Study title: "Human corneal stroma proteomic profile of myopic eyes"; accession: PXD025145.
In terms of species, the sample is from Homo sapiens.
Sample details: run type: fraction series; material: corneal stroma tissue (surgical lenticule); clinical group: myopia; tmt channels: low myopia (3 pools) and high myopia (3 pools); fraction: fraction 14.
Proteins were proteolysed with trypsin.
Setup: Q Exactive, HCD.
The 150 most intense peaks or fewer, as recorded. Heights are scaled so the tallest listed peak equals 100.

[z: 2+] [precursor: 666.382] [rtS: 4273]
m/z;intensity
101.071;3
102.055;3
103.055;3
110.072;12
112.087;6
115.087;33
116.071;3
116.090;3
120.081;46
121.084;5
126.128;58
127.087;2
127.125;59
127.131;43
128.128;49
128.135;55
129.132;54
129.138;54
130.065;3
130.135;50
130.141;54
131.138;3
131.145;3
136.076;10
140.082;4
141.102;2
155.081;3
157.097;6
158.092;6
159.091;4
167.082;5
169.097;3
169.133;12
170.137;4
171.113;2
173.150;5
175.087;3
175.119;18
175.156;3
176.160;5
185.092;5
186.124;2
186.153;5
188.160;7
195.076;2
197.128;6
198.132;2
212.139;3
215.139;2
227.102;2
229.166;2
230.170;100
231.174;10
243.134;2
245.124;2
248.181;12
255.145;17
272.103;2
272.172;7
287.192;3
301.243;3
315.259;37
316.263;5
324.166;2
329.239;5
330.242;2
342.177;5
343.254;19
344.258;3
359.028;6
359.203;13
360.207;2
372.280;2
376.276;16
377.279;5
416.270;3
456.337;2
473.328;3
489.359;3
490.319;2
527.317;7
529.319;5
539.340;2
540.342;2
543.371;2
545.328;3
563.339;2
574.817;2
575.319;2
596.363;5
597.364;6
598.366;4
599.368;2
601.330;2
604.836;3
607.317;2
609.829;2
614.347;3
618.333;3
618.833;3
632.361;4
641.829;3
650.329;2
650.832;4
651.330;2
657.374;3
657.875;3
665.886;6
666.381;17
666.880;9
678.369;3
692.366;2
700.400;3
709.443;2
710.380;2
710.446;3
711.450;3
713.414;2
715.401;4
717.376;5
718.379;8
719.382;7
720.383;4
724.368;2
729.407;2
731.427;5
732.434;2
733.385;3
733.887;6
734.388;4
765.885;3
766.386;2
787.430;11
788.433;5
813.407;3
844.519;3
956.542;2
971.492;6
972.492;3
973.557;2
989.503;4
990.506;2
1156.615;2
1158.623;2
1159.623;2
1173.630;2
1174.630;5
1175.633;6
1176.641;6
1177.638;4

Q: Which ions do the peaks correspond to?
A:
102.055	E immonium
112.087	R-NH3 immonium
126.128	reporter ion
127.125	reporter ion
127.131	reporter ion
128.128	reporter ion
128.135	reporter ion
129.132	reporter ion
129.138	reporter ion
130.135	reporter ion
130.141	reporter ion
131.138	reporter ion
131.145	reporter ion
158.092	y(1)-NH3
159.091	W immonium
175.119	y(1)
230.170	intact tag
231.174	intact tag 13C
255.145	y(2)-NH3
272.172	y(2)
315.259	a(1)
316.263	a(1) 13C
342.177	y(3)-NH3
343.254	b(1)
344.258	b(1) 13C
359.203	y(3)
360.207	y(3) 13C
527.317	b(2)-H2O
545.328	b(2)
601.330	y(5)
614.347	b(3)-H2O
632.361	b(3)
657.374	precursor-H2O 2+
657.875	precursor-H2O 2+ 13C
666.381	precursor 2+
666.880	precursor 2+ 13C
700.400	y(6)
713.414	b(4)-H2O
731.427	b(4)
732.434	b(4) 13C
787.430	y(7)
788.433	y(7) 13C
844.519	b(5)
971.492	y(8)-H2O
972.492	y(8)-H2O 13C
973.557	b(6)
989.503	y(8)
990.506	y(8) 13C

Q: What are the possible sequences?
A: (+229.16)-IW(+15.99)SVLESPR
Match confidence: 90%
Competing matches: none

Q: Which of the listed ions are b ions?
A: b1, b2, b3, b4, b5 and b6.

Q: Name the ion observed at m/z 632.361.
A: m/z 632.361 corresponds to b(3), i.e. the first 3 residues (IWS), charge 1+.

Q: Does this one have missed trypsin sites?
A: None were missed.

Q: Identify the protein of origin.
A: MAM domain-containing protein 2 (MAMDC2, Q7Z304), residues 443 to 451.